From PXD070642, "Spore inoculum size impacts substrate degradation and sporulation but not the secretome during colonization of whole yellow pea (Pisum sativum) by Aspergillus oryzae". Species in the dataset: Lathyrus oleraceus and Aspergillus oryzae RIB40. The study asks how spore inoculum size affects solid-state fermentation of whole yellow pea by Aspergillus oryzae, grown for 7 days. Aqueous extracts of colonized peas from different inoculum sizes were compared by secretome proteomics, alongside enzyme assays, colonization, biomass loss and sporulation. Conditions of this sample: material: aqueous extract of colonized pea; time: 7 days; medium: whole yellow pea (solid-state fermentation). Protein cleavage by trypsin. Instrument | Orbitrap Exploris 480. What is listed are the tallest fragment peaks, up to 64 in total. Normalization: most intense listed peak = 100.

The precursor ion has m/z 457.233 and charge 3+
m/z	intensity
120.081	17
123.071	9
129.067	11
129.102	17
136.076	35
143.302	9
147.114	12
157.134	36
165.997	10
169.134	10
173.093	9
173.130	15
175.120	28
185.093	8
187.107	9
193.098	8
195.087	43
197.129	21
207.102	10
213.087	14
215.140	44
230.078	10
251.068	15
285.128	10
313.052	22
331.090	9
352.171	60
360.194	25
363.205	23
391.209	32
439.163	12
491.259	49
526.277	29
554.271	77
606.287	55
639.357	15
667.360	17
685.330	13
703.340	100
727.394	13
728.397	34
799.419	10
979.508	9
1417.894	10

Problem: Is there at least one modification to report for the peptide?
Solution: No modification to report.

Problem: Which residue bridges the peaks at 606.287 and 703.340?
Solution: Here the gap is 97.053, a match for proline (P) with its residue mass of 97.053.

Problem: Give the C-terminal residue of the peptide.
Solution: Arginine, R.

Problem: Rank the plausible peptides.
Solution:
- GHPVYIPDQTSR [99%]

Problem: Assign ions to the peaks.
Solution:
immonium Y 136.08
internal PV-CO 169.13
y1 175.12
internal PD-CO 185.09
b2 195.09
internal PV 197.13
internal PD 213.09
y6++ 352.17
internal PVY 360.19
y3 363.21
b4 391.21
y4 491.26
a5 526.28
b5 554.27
y5 606.29
b6 667.36
y6-H2O 685.33
y6 703.34

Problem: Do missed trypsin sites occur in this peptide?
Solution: None present.

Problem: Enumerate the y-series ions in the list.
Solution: y1, y3, y4, y5 and y6.

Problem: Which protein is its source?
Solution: DNA, SC011 (AO090011000131, Q2U185, Aspergillus oryzae), residues 131 to 142.

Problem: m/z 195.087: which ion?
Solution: m/z 195.087 is labelled b2, which refers to the first 2 residues (GH), charge 1+.